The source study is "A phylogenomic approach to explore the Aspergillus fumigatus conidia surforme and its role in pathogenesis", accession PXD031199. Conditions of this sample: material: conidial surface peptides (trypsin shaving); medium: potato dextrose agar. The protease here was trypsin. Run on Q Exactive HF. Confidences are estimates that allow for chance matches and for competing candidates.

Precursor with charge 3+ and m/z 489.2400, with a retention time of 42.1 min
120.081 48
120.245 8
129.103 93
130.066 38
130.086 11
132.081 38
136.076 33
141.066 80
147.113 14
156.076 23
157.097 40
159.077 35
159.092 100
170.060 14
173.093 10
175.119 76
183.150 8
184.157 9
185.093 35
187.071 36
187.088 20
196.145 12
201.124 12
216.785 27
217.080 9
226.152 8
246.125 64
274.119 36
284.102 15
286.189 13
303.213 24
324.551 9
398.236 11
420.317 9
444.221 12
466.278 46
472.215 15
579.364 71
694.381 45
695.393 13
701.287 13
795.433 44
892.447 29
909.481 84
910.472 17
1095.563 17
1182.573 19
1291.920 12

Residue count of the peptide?
Its length is 12 residues.

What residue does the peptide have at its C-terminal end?
R (arginine).

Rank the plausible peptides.
#1 ADPSWNTDLYKR (confidence 99%)

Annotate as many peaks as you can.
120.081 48 none
120.245 8 none
129.103 93 none
130.066 38 none
130.086 11 none
132.081 38 none
136.076 33 imm. Y
141.066 80 none
147.113 14 none
156.076 23 none
157.097 40 int(PS-CO)
159.077 35 a2
159.092 100 imm. W
170.060 14 none
173.093 10 none
175.119 76 y1
183.150 8 none
184.157 9 none
185.093 35 int(PS)
187.071 36 b2
187.088 20 none
196.145 12 none
201.124 12 none
216.785 27 none
217.080 9 int(TD)
226.152 8 none
246.125 64 int(SW-CO)
274.119 36 int(SW)
284.102 15 none
286.189 13 y2-NH3
303.213 24 y2
324.551 9 none
398.236 11 none
420.317 9 none
444.221 12 none
466.278 46 y3
472.215 15 none
579.364 71 y4
694.381 45 y5
695.393 13 none
701.287 13 int(PSWNTD)
795.433 44 y6
892.447 29 y7-NH3
909.481 84 y7
910.472 17 none
1095.563 17 y8
1182.573 19 y9
1291.920 12 none

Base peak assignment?
The peak at m/z 159.092 is imm. W: the immonium ion of tryptophan.

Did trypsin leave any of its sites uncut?
1: after K11.

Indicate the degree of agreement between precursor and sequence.
-1.1 ppm, based on a calculated m/z of 489.2405.